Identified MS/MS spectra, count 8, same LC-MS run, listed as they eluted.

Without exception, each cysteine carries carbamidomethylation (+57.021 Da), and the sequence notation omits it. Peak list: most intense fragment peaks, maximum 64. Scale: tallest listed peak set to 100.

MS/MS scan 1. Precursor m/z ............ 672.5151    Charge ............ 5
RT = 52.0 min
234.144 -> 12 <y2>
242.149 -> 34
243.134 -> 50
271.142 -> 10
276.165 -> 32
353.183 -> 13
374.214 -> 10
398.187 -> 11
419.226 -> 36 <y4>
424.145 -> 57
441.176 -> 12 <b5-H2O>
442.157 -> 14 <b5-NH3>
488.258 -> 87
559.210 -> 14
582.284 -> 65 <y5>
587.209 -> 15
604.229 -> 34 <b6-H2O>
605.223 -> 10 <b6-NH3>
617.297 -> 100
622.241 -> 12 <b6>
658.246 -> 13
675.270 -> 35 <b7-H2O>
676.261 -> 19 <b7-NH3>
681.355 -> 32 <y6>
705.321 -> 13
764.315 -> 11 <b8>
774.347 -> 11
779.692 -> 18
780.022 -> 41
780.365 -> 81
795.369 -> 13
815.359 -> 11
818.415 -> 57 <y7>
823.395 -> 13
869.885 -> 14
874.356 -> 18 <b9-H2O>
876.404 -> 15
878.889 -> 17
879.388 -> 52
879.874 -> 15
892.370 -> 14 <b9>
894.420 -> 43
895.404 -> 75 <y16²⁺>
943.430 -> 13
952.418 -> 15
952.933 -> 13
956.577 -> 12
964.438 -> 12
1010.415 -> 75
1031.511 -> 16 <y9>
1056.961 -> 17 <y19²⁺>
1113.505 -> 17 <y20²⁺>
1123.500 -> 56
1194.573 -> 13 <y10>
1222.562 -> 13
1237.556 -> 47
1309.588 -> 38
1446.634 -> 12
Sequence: QGDGTYAAQIQLADHNGETGHYNVHVYGQSK (confidence 90%)
Mods: none
Apparently also in the isolation window: LEQEAHSVLDDYENQAR (3+, m/z 672.98): 243.13 -> b2, 374.21 -> y3, 617.30 -> y5, 894.42 -> b8, 1010.42 -> y8, 1123.50 -> y9, 1222.56 -> y10, 1237.56 -> b11, 1309.59 -> y11

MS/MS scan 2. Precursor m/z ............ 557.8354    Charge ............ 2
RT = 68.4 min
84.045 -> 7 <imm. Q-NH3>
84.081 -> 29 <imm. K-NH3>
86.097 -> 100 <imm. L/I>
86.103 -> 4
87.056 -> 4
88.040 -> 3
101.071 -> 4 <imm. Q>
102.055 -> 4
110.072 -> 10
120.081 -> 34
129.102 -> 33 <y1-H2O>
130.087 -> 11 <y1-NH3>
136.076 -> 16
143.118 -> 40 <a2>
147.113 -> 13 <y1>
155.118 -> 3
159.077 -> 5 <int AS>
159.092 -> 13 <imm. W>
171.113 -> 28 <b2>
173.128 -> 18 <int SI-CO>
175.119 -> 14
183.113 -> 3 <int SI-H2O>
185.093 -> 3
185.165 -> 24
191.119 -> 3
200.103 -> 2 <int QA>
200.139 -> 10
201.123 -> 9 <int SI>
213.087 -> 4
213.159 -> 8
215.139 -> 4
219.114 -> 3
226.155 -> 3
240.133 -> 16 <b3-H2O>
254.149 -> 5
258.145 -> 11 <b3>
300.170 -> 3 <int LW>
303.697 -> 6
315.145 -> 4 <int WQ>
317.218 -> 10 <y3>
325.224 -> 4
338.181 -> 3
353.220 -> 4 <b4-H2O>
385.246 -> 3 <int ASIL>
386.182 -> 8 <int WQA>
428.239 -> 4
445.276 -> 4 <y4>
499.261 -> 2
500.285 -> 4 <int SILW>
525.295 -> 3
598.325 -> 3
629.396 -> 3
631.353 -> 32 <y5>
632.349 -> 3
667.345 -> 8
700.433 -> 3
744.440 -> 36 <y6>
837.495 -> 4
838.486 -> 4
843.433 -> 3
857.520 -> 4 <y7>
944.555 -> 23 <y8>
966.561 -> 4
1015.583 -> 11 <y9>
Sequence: VASILWQAVK (confidence 99%)
Mods: none

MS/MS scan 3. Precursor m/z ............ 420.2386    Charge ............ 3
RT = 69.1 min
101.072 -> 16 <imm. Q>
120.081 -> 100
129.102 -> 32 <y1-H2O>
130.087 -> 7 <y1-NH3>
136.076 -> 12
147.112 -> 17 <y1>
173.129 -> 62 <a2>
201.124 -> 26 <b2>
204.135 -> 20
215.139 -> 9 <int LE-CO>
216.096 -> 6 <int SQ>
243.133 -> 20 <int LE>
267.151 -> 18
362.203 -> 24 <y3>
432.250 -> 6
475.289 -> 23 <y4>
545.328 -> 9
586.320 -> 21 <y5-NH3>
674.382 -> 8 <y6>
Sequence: SLLEAAAQLSQK (confidence 90%)
Mods: none

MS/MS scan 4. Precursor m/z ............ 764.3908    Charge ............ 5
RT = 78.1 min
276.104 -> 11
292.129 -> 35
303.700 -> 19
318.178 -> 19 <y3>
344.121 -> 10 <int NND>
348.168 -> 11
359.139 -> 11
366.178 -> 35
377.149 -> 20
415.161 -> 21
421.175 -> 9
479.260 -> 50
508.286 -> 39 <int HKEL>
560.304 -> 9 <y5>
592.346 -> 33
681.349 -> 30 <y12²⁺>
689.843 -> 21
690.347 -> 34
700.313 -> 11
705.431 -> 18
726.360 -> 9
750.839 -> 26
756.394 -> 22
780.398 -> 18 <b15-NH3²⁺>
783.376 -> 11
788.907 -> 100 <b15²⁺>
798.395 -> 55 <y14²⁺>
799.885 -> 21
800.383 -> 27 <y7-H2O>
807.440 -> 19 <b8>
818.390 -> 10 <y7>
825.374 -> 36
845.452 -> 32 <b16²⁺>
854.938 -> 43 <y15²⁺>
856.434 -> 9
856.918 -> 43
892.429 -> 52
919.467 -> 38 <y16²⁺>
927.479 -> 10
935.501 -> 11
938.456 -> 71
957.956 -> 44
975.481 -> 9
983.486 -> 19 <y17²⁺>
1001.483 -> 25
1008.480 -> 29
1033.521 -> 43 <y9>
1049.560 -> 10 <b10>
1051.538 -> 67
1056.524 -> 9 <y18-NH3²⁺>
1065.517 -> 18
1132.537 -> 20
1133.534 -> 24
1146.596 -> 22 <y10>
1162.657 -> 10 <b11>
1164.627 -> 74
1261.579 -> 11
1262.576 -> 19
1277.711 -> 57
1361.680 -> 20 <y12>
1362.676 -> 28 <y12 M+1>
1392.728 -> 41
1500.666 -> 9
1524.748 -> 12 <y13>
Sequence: VVGQGTHKELLANNDIYQEIAYSQLSKEELENGK (confidence 90%)
Mods: none

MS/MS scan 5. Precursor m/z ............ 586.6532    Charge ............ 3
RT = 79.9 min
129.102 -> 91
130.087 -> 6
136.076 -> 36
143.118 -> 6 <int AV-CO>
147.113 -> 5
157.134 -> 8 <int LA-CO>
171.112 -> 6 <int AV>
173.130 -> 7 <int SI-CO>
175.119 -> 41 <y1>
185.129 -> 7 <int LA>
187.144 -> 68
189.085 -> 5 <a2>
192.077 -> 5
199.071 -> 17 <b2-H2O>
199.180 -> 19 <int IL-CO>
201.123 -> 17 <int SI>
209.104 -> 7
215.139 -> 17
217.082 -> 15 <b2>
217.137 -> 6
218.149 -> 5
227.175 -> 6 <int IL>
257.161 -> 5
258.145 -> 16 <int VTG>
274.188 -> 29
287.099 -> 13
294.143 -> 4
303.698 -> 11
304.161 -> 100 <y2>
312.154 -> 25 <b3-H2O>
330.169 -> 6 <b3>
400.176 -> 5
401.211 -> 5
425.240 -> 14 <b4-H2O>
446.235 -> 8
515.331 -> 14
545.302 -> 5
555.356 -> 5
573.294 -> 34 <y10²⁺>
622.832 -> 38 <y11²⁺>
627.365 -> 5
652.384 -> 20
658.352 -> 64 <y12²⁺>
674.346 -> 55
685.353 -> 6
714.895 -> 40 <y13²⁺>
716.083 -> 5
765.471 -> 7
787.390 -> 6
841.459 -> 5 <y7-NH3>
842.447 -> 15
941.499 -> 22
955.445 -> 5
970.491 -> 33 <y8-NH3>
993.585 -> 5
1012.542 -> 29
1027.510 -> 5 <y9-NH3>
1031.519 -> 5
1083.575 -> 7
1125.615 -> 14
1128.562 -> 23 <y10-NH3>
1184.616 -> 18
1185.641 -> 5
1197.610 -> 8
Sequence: ESILAVTGEIVARDER (confidence 90%)
Mods: none

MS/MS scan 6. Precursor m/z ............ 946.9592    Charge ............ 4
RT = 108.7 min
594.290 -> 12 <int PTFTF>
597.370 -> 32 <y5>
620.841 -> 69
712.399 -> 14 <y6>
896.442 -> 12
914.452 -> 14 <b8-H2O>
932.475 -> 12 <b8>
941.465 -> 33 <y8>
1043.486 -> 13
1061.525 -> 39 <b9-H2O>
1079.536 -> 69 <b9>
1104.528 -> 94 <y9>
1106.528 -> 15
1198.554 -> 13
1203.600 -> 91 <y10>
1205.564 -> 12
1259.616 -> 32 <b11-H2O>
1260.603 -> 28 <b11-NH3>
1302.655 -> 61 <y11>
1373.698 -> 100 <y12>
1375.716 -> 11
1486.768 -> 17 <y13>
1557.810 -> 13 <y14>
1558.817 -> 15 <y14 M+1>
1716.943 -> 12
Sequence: ELDKPTFTFPTICSNCSAGTAIAVVYNDDHSLLK (confidence 90%)
Mods: only the fixed ones

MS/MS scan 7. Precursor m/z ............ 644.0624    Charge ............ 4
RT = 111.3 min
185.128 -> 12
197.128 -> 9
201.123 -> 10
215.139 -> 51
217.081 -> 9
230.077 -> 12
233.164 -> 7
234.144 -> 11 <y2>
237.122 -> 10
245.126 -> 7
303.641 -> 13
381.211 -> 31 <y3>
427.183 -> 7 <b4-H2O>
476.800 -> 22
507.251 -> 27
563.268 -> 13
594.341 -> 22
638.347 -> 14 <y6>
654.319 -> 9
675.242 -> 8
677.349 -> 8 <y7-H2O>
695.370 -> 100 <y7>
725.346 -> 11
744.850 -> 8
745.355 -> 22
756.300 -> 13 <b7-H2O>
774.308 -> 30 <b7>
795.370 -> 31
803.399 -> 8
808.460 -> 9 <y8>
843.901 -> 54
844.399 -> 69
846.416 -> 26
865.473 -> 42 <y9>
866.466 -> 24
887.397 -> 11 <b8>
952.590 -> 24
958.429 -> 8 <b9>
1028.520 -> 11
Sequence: VDTEEEAIALANDSSYGLGGTVFSK (confidence 90%)
Mods: none

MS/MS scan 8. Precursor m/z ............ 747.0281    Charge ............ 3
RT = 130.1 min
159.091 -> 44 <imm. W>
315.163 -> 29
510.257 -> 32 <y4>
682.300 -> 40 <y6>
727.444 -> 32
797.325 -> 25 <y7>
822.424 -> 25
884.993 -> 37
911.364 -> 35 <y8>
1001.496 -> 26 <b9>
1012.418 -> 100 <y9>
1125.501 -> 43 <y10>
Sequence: LDWDTSGLLILTNDGDFTDK (confidence 90%)
Mods: none

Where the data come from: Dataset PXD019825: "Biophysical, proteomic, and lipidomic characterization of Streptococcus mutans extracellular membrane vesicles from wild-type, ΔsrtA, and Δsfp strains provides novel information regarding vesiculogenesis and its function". The sample is from Streptococcus mutans serotype C. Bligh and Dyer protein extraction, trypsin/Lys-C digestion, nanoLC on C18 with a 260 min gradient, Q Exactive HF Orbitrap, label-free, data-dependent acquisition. Conditions of this sample: material: cytoplasmic membrane; medium: Terleckyj defined medium; genotype: srtA deletion. The peptides come from proteins digested with trypsin. Instrument = Q Exactive HF.